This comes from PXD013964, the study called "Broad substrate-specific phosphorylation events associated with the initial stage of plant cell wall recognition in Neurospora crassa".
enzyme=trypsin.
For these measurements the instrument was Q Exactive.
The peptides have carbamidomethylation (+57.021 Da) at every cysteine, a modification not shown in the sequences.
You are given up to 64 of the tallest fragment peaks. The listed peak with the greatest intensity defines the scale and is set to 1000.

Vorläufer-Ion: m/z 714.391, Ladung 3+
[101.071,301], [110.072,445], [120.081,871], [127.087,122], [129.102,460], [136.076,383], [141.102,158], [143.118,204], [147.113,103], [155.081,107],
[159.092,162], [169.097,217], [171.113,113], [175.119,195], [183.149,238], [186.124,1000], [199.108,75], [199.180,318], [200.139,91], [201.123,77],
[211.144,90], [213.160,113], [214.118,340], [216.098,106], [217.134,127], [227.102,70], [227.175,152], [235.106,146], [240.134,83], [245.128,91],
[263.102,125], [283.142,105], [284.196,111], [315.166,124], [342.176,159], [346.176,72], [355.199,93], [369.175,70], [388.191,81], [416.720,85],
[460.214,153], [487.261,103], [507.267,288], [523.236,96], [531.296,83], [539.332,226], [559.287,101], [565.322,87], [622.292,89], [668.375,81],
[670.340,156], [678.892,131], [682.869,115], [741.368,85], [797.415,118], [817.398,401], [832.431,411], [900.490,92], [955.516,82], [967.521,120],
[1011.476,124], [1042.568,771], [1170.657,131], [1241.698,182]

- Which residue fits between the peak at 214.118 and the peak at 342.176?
  Peak-to-peak difference 128.058; matches glutamine (Q), residue mass 128.059.

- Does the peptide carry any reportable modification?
  No.

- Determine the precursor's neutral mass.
  By the relation M = (m/z − 1.00728) × 3, M is 2140.151 Da.

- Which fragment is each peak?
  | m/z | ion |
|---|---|
| 175.119 | y1 |
| 507.267 | y4 |
| 622.292 | y5 |
| 832.431 | y7 |
| 416.720 | y7++ |
| 1042.568 | y9 |
| 1170.657 | y10 |
| 1241.698 | y11 |
| 900.490 | y16++ |
| 214.118 | b2 |
| 342.176 | b3 |
| 955.516 | b17++ |
| 186.124 | a2 |
| 315.166 | int. TNV |
| 346.176 | int. PFT |
| 559.287 | int. PFTNV |
| 101.071 | imm Q |
| 120.081 | imm F |

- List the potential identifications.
  1. NVQPFTNVAKPIPIDQFGR: near certain